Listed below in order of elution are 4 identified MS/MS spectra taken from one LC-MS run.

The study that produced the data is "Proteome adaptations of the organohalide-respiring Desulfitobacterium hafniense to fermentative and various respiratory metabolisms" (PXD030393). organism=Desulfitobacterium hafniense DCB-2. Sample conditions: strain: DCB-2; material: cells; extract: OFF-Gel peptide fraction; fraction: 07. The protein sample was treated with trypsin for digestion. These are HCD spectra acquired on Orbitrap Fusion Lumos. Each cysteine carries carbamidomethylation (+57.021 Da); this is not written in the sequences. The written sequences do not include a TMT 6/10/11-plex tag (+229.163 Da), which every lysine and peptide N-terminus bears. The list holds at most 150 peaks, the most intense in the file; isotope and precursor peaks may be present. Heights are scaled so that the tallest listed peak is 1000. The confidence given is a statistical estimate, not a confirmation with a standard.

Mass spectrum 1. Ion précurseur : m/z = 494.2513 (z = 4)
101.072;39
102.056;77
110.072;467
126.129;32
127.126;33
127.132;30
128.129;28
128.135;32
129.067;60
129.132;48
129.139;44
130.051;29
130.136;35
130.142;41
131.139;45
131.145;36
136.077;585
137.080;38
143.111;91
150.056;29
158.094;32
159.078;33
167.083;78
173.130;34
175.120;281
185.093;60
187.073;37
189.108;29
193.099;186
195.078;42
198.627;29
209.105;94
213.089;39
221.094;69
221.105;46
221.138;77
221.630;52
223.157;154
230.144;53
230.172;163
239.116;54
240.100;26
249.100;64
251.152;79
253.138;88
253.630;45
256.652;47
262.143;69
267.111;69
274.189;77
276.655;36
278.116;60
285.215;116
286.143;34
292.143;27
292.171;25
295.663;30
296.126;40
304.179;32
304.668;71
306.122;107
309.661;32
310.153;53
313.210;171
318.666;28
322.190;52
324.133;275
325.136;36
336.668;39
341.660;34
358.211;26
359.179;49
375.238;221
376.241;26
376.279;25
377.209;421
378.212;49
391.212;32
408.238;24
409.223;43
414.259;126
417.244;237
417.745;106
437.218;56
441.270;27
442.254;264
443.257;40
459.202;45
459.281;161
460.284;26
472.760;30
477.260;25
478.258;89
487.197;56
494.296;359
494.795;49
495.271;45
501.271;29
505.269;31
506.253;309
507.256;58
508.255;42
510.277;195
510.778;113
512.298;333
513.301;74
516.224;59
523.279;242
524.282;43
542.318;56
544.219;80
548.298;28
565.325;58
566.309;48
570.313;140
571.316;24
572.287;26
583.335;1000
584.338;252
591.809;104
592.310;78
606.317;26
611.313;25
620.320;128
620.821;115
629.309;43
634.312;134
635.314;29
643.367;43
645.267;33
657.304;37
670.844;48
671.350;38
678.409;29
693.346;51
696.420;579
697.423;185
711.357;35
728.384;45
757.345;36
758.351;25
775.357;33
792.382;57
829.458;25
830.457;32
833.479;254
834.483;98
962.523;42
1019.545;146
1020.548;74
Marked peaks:
175.12	y1 +R
274.19	y2 +V
375.24	y3 +T
512.30	y4 +H
256.65	y4++
583.34	y5 +A
292.17	y5++
696.42	y6 +I
833.48	y7 +H
417.24	y7++
962.52	y8 +E
1019.55	y9 +G
510.28	y9++
591.81	y10++ +Y
620.32	y11++ +G
670.84	y12++ +T
377.21	b1 +M(ox)
506.25	b2 +E
634.31	b3 +Q
792.38	b5 +TG
158.09	y1-NH3
358.21	y3-NH3
565.33	y5-H2O
566.31	y5-NH3
678.41	y6-H2O
408.24	y7-H2O++
472.76	y8-H2O++
501.27	y9-H2O++
611.31	y11-H2O++
442.25	b2-CH4SO
570.31	b3-CH4SO
728.38	b5-CH4SO
775.36	b5-NH3
478.26	a2
606.32	a3
159.08	TG internal
187.07	GE internal
193.10	GY-CO internal
209.11	AH internal
221.09	GY internal
221.11	HT-H2O internal
223.16	HI-CO internal
239.12	HT internal
249.10	EH-H2O internal
251.15	HI internal
267.11	EH internal
278.12	GYG internal
292.14	AHT-H2O internal
306.12	GEH-H2O internal
310.15	AHT internal
322.19	HIA internal
324.13	GEH internal
409.22	AHTV internal
437.22	GEHI internal
487.20	YGEH internal
101.07	imm(Q)
102.06	imm(E)
110.07	imm(H)
136.08	imm(Y)
230.17	cleaved tag
126.13	tag reporter
127.13	tag reporter
127.13	tag reporter
128.13	tag reporter
128.14	tag reporter
129.13	tag reporter
129.14	tag reporter
130.14	tag reporter
130.14	tag reporter
131.14	tag reporter
131.15	tag reporter
137.08	imm(Y) M+1
325.14	GEH internal M+1
376.24	y3 M+1
378.21	b1 M+1
417.75	y7++ M+1
443.26	b2-CH4SO M+1
507.26	b2 M+1
510.78	y9++ M+1
513.30	y4 M+1
571.32	b3-CH4SO M+1
584.34	y5 M+1
592.31	y10++ M+1
620.82	y11++ M+1
635.31	b3 M+1
671.35	y12++ M+1
697.42	y6 M+1
834.48	y7 M+1
1020.55	y9 M+1
First choice: M(ox)EQTGYGEHIAHTVR
Confidence in the match: 99%
Also possible: none
Modifications: oxidation on M1
Precursor mass error: +6.7 ppm

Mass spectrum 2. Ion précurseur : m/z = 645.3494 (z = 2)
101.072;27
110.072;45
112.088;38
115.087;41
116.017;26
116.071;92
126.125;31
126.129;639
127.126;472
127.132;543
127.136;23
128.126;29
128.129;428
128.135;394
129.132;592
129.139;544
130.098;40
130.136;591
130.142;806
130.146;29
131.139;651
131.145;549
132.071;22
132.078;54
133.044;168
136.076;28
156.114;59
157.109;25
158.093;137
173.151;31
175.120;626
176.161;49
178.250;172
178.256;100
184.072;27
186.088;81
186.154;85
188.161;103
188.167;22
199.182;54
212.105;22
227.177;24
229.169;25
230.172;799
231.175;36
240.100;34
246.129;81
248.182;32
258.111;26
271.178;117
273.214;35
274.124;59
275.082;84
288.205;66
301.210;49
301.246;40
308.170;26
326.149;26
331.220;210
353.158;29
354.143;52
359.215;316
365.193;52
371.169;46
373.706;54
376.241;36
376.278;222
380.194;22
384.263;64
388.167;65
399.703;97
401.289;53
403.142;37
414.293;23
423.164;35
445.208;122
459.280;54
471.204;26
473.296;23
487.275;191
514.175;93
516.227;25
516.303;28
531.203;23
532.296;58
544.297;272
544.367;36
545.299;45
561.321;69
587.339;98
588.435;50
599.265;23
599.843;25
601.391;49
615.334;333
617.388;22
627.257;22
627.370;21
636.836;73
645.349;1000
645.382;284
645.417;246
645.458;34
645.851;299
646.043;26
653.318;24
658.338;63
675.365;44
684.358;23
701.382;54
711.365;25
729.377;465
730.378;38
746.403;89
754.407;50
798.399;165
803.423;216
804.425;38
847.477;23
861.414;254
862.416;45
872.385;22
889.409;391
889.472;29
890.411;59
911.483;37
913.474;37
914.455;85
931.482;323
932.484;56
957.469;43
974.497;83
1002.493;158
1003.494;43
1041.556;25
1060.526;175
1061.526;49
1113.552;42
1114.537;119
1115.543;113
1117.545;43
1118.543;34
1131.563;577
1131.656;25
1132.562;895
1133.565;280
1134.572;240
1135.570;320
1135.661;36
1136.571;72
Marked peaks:
175.12	y1 +R
288.21	y2 +L
401.29	y3 +L
561.32	y4 +C
675.37	y5 +N
746.40	y6 +A
373.71	y6++
803.42	y7 +G
931.48	y8 +Q
359.22	b1 +E
487.28	b2 +Q
544.30	b3 +G
615.33	b4 +A
729.38	b5 +N
889.41	b6 +C
1002.49	b7 +L
157.11	y1-H2O
158.09	y1-NH3
271.18	y2-NH3
384.26	y3-NH3
658.34	y5-NH3
365.19	y6-NH3++
914.46	y8-NH3
711.37	b5-H2O
872.39	b6-NH3
331.22	a1
459.28	a2
516.30	a3
587.34	a4
701.38	a5
861.41	a6
974.50	a7
636.84	precursor-NH3++
645.35	precursor++
371.17	QGAN internal
388.17	NCL internal
403.14	GANC internal
101.07	imm(Q)
112.09	imm(R-NH3)
133.04	imm(C(cam))
230.17	cleaved tag
126.13	tag reporter
126.13	tag reporter
127.13	tag reporter
127.13	tag reporter
127.14	tag reporter
128.13	tag reporter
128.13	tag reporter
128.14	tag reporter
129.13	tag reporter
129.14	tag reporter
130.14	tag reporter
130.14	tag reporter
130.15	tag reporter
131.14	tag reporter
131.15	tag reporter
231.18	cleaved tag M+1
545.30	b3 M+1
730.38	b5 M+1
804.43	y7 M+1
862.42	a6 M+1
890.41	b6 M+1
932.48	y8 M+1
1003.49	b7 M+1
First choice: EQGANCLLR
Confidence in the match: 99%
Also possible: none
Modifications: only the fixed ones
Precursor mass error: +6.3 ppm

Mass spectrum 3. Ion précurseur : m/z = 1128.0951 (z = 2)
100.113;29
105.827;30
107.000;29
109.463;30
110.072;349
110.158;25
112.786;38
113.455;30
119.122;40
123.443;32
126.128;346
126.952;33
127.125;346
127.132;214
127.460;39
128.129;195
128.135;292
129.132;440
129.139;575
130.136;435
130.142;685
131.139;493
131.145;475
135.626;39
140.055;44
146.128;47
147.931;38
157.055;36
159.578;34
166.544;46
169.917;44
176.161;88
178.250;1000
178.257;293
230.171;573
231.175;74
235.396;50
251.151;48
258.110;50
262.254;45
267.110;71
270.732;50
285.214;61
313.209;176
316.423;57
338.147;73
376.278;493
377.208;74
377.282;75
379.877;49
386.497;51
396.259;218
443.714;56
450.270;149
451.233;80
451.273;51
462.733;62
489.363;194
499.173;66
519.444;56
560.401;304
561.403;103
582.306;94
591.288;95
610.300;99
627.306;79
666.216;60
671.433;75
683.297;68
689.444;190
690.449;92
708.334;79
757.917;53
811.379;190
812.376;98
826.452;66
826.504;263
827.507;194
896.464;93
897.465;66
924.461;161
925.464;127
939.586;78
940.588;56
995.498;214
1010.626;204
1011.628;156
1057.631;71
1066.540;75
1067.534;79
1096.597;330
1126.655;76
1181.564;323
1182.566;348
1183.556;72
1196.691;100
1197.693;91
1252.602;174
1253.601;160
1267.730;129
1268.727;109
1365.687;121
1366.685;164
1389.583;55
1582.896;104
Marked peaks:
376.28	y1 +K
489.36	y2 +I
560.40	y3 +A
689.44	y4 +E
826.50	y5 +H
939.59	y6 +L
1010.63	y7 +A
1196.69	y9 +AD
1267.73	y10 +A
377.21	b1 +M(ox)
671.43	y4-H2O
450.27	b2-CH4SO
610.30	b3-CH4SO
811.38	b5-CH4SO
924.46	b6-CH4SO
995.50	b7-CH4SO
1066.54	b8-CH4SO
1181.56	b9-CH4SO
1252.60	b10-CH4SO
1365.69	b11-CH4SO
258.11	AAD internal
338.15	HEA internal
451.23	ALHE internal
499.17	HCSN internal
110.07	imm(H)
230.17	cleaved tag
126.13	tag reporter
127.13	tag reporter
127.13	tag reporter
128.13	tag reporter
128.14	tag reporter
129.13	tag reporter
129.14	tag reporter
130.14	tag reporter
130.14	tag reporter
131.14	tag reporter
131.15	tag reporter
231.18	cleaved tag M+1
377.28	y1 M+1
451.27	b2-CH4SO M+1
561.40	y3 M+1
690.45	y4 M+1
812.38	b5-CH4SO M+1
827.51	y5 M+1
925.46	b6-CH4SO M+1
940.59	y6 M+1
1011.63	y7 M+1
1067.53	b8-CH4SO M+1
1182.57	b9-CH4SO M+1
1197.69	y9 M+1
1253.60	b10-CH4SO M+1
1268.73	y10 M+1
1366.69	b11-CH4SO M+1
First choice: M(ox)HCSNLAADALHEAIK
Confidence in the match: 99%
Also possible: none
Modifications: oxidation on M1
Precursor mass error: +6.8 ppm

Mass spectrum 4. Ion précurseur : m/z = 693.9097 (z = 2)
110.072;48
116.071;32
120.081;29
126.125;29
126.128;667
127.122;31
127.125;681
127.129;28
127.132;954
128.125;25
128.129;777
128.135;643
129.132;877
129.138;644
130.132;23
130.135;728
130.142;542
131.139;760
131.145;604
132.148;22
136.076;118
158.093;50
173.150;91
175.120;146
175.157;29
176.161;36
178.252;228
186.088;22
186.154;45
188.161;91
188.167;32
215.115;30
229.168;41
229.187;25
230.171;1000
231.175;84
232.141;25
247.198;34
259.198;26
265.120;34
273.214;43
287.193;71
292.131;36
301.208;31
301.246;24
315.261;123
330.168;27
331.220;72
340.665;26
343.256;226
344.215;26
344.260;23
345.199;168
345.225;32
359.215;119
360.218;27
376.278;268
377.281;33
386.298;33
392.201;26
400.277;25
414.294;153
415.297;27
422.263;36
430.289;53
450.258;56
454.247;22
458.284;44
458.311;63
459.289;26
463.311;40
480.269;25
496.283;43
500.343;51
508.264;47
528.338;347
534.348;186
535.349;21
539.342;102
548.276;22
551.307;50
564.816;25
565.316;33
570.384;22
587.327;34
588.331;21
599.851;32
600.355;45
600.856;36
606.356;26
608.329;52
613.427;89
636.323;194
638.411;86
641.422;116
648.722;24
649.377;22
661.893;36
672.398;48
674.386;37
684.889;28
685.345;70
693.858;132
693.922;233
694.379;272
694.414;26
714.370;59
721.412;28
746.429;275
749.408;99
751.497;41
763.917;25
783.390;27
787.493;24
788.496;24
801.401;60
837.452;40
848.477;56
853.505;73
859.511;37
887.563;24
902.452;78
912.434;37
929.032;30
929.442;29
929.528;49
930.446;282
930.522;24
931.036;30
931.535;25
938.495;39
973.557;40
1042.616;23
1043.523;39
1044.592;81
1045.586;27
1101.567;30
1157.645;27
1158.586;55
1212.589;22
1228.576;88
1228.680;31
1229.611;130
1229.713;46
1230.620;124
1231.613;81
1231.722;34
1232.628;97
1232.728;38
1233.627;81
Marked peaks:
376.28	y1 +K
539.34	y2 +Y
638.41	y3 +V
751.50	y4 +I
1042.62	y6 +YQ
345.20	b1 +D
508.26	b2 +Y
636.32	b3 +Q
749.41	b4 +I
848.48	b5 +V
480.27	a2
608.33	a3
721.41	a4
136.08	imm(Y)
230.17	cleaved tag
126.13	tag reporter
126.13	tag reporter
127.12	tag reporter
127.13	tag reporter
127.13	tag reporter
127.13	tag reporter
128.13	tag reporter
128.13	tag reporter
128.14	tag reporter
129.13	tag reporter
129.14	tag reporter
130.13	tag reporter
130.14	tag reporter
130.14	tag reporter
131.14	tag reporter
131.15	tag reporter
132.15	tag reporter M+1
231.18	cleaved tag M+1
377.28	y1 M+1
First choice: DYQIVYK
Confidence in the match: 99%
Also possible: none
Modifications: only the fixed ones
Precursor mass error: +6.3 ppm
Apparently also in the isolation window: GYTYSEIIGR (2+), giving y1 175.12, y2 232.14, y3 345.23, b2 450.26, y4 458.31, b3 551.31, y6 674.39, b4 714.37, b5 801.40, y7 837.45, b6 930.45, y8 938.50, y9 1101.57